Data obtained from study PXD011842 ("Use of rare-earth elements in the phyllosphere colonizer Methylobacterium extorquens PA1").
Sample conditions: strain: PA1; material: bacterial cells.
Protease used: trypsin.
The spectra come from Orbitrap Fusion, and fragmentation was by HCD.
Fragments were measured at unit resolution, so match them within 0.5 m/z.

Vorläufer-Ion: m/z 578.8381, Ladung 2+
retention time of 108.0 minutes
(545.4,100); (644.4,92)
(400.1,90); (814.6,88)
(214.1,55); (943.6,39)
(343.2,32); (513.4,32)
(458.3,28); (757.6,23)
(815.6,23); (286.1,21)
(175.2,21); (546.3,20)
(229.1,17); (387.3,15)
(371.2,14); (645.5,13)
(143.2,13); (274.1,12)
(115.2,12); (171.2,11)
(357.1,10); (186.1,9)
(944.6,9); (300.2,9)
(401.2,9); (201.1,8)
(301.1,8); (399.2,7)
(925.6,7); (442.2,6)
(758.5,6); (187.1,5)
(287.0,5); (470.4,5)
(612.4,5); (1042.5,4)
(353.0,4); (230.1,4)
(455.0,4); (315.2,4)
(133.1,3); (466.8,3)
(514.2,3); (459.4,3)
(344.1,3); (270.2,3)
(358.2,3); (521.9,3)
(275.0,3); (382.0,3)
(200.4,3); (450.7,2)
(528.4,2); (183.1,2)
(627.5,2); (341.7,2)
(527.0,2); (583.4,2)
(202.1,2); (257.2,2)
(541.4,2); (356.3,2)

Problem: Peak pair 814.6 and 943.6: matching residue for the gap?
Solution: The residue matching the gap of 129.0 is glutamate (E), residue mass 129.0.

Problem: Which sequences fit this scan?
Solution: (carb)-AVEGLVSALVR
P(correct): 0.90

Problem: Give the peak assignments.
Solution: b1 at 115.2, y1 at 175.2, a2 at 186.1, b2 at 214.1, y2-NH3 at 257.2, y2 at 274.1, a3 at 315.2, b3 at 343.2, y3 at 387.3, b4 at 400.1, b4 isotope at 401.2, y4 at 458.3, y4 isotope at 459.4, b5 at 513.4, b5 isotope at 514.2, y10^2 at 521.9, y5-NH3 at 528.4, y5 at 545.4, y5 isotope at 546.3, b6 at 612.4, y6-NH3 at 627.5, y6 at 644.4, y6 isotope at 645.5, y7 at 757.6, y7 isotope at 758.5, y8 at 814.6, y8 isotope at 815.6, y9-H2O at 925.6, y9 at 943.6, y9 isotope at 944.6

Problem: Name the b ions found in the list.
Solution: b1, b2, b3, b4, b5 and b6.

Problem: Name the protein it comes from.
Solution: ABC transporter substrate-binding protein (KEC54_25240, A0AAX3WE44), residues 245 to 255.

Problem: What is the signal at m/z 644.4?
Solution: m/z 644.4 is labelled y6, which refers to the last 6 residues (VSALVR), charge 1+.

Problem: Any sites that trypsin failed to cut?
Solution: The peptide contains none.